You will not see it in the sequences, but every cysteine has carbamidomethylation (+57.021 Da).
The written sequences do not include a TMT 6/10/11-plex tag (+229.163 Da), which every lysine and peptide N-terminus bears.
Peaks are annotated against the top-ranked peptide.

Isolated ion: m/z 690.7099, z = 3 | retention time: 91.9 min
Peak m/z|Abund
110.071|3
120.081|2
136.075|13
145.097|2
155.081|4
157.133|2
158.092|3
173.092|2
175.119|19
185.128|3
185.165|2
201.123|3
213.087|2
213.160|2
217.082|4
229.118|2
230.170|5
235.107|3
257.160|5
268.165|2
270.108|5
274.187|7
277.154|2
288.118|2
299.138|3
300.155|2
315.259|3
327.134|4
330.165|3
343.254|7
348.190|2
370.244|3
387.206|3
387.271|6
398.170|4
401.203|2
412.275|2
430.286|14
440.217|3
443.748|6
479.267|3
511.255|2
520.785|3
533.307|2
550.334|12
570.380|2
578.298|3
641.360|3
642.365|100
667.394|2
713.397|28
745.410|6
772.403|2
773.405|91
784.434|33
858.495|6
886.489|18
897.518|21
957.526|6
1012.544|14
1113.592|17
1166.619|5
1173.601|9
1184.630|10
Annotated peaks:
175.119,y1 +R
274.187,y2 +V
387.271,y3 +L
550.334,y4 +Y
713.397,y5 +Y
784.434,y6 +A
897.518,y7 +L
1012.544,y8 +D
1113.592,y9 +T
1184.630,y10 +A
343.254,b1 +L
430.286,b2 +S
642.365,b4 +PD
773.405,b5 +M
886.489,b6 +L
957.526,b7 +A
1173.601,b9 +TD
158.092,y1-NH3
257.160,y2-NH3
370.244,y3-NH3
533.307,y4-NH3
1166.619,y10-H2O
412.275,b2-H2O
315.259,a1
745.410,a5
858.495,a6
145.097,int(AT-CO)
155.081,int(AT-H2O)
157.133,int(LA-CO)
173.092,int(AT)
185.128,int(LA)
185.165,int(LV-CO)
201.123,int(DL-CO)
213.087,int(PD)
213.160,int(LV)
217.082,int(TD)
229.118,int(DL)
235.107,int(AY)
270.108,int(ATD-H2O)
277.154,int(YL)
288.118,int(ATD)
299.138,int(YY-CO)
300.155,int(DLA)
327.134,int(YY)
330.165,int(TDL)
348.190,int(LAY)
398.170,int(AYY)
401.203,int(LATD)
440.217,int(YYL)
511.255,int(LAYY)
136.075,imm(Y)
230.170,intact tag
Peptide call: LSPDMLATDLAYYLVR
Confidence in the match: 99%
Lower-ranked matches: none
Modifications: only the fixed ones; Calculated monoisotopic mass: 2069.1070 Da; Explained intensity: 94%; Backbone bonds with an ion: 14 of 15; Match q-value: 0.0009; Taxon: Mus musculus; Neutral mass: 2069.108 Da

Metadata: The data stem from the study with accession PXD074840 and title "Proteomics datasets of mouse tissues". Organism: Mus musculus. The sample: strain: C57BL/6N; sex: male and female mixed in TMT set. Peptides were generated by digestion with trypsin. Setup: Orbitrap Exploris 240, HCD.